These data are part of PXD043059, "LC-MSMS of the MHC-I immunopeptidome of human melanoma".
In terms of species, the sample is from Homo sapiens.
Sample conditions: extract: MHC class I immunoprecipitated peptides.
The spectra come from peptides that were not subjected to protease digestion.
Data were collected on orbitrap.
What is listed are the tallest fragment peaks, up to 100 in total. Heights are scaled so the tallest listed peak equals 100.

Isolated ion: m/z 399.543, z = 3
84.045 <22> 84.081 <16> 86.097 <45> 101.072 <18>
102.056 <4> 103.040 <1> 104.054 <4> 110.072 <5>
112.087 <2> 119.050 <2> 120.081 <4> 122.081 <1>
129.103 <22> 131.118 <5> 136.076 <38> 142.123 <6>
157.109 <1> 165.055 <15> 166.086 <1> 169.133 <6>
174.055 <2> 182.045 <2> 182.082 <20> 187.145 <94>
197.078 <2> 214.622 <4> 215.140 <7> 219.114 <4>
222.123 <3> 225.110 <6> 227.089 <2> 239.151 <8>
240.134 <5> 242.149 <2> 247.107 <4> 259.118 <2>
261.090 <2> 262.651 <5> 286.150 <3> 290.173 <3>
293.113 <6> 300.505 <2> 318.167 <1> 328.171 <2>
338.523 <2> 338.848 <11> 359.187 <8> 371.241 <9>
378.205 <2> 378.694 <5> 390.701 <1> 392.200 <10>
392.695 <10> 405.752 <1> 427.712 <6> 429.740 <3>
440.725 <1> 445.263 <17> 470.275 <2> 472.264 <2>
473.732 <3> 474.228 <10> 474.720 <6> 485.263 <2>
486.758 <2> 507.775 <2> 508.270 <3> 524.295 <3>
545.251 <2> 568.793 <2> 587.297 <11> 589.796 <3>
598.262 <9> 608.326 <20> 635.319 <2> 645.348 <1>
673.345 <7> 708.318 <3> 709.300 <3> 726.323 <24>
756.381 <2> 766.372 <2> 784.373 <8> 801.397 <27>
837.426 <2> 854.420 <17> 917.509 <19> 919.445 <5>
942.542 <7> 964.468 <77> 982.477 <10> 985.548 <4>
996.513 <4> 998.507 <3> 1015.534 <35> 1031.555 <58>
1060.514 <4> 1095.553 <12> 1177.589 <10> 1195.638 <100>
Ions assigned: 187.145 [a2], 964.468 [y7-H2O], 86.097 [immonium L/I], 136.076 [immonium Y], 1015.534 [b8], 726.323 [y5], 84.045 [immonium E-H2O], 182.082 [y1], 101.072 [immonium Q], 854.420 [y6], 84.081 [immonium K-NH3], 1095.553 [y8], 982.477 [y7], 598.262 [y4], 215.140 [b2], 293.113 [y2-H2O], 427.712 [y6++], 104.054 [immonium M], 102.056 [immonium E], 998.507 [b8-NH3], 709.300 [y5-NH3], 508.270 [b8++], 708.318 [y5-H2O], 242.149 [internal-IQ], 261.090 [internal-ME], 545.251 [internal-QRME], 112.087 [immonium R-NH3]
Best hit: TIQKQRMEY, very strong
Modified residues: none; Bonds covered: 6 of 8; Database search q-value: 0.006; Organism: Homo sapiens; Residues the ladder does not order: R6-E8